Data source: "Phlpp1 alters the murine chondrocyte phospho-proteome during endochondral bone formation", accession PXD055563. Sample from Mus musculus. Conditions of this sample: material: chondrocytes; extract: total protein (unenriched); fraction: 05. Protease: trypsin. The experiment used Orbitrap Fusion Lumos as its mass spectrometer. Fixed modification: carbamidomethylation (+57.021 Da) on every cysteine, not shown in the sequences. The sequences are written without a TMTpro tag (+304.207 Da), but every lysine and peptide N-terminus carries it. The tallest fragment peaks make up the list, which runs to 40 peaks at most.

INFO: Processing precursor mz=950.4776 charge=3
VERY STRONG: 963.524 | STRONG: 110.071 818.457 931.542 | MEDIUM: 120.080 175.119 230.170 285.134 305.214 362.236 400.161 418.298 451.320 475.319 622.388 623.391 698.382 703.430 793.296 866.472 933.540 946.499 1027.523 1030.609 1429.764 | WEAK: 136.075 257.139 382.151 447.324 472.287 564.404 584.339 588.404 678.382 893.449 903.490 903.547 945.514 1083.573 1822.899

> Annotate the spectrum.
963.524 (y9-CH4SO) | 818.457 (b5) | 931.542 (b6) | 110.071 (imm(H)) | 1030.609 (b7) | 475.319 (b2) | 1027.523 (y9) | 418.298 (b1) | 1429.764 (b10) | 866.472 (y8-CH4SO) | 305.214 (intact tag) | 698.382 (y6-CH4SO) | 703.430 (b4) | 285.134 (int HF) | 400.161 (int HFD) | 175.119 (y1) | 120.080 (imm(F)) | 257.139 (int HF-CO) | 588.404 (b3) | 472.287 (y4-CH4SO) | 584.339 (b8 2+) | 447.324 (a2) | 1822.899 (b13) | 903.547 (a6)

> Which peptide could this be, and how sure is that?
LGIDDLVHFDFMDPPAPETLM(ox)R, probability 98%

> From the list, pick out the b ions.
b1, b2, b3, b4, b5, b6, b7, b8, b10 and b13.

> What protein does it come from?
ATP-dependent RNA helicase DHX15 (Dhx15, O35286), residues 517 to 538.

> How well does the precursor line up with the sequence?
Compared with the calculated m/z (950.4773), the error amounts to +0.3 ppm.

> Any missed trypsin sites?
None present.